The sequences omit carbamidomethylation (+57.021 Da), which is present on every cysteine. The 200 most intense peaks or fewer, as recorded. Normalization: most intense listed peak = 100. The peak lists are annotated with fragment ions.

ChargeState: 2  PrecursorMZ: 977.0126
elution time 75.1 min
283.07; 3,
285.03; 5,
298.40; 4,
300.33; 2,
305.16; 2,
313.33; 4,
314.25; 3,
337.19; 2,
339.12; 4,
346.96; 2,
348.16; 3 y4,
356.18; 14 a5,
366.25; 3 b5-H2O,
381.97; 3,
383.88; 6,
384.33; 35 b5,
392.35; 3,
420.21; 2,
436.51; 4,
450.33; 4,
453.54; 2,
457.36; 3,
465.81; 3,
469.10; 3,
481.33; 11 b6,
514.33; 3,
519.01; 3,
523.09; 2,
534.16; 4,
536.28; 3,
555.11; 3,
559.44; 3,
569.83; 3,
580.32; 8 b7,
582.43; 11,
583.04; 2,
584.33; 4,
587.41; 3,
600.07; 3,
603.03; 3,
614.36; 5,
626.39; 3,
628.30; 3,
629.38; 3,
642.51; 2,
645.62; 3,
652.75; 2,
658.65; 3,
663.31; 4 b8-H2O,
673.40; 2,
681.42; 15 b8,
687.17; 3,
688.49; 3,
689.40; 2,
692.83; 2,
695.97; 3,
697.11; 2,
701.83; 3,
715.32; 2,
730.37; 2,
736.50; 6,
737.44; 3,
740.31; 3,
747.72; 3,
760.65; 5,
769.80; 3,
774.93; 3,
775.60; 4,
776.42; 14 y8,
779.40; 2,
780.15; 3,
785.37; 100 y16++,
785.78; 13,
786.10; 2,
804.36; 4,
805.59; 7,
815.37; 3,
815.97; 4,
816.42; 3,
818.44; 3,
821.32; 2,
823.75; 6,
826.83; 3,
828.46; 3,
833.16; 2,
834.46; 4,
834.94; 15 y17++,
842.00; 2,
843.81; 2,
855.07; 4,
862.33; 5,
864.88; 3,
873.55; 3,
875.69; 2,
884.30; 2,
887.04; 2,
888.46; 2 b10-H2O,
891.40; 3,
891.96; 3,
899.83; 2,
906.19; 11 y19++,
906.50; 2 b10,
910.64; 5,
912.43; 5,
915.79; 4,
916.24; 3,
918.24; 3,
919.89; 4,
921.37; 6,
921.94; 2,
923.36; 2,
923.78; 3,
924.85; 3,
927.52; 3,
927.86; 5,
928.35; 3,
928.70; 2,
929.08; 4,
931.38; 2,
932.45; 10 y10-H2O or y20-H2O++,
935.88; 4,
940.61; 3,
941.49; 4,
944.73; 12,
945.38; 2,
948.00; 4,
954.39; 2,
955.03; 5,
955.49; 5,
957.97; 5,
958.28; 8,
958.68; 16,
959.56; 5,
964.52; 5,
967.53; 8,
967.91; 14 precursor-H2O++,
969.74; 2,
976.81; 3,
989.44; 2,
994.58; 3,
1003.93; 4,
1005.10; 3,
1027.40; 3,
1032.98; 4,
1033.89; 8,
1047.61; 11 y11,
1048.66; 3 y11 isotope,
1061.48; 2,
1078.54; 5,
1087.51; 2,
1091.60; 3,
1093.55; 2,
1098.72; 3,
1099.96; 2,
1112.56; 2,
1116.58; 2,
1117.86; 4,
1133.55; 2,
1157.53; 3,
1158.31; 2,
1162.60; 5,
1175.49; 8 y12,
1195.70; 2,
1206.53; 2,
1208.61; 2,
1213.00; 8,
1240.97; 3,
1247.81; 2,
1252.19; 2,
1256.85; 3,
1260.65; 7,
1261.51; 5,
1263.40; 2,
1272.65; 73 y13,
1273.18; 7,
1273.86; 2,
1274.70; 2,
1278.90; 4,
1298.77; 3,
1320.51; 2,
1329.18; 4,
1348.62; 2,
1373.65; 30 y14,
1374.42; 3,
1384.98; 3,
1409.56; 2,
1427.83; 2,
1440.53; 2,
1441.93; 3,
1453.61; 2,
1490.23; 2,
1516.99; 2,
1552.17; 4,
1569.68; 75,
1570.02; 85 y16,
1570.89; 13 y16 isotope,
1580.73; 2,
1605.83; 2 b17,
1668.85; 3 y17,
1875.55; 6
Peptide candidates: {"AAAAVPVTPQPSSSDLLGGSK": "99%"}
Modified residues: none; Formula: C84H141N23O30; Theoretical neutral mass: 1952.0215 Da; Backbone bonds with an ion: 10 of 20; From protein: Protein phosphatase inhibitor 2 (AB1Y20_019333, A0AB34JU71); Protein positions: 52-72; Neutral mass: 1952.011 Da; Residues whose order the peaks leave open: P11-S13, S14-L17, G18-K21

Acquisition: Sample source (organism): Prymnesium parvum. Sample details: strain: 12B1; material: lyophilized cell pellet; extract: tryptic peptides (urea/SDS lysate). Protein digestion was performed with trypsin. The instrument was Orbitrap Fusion, and the fragmentation method was CID. Fragment m/z values are accurate only to about 0.5.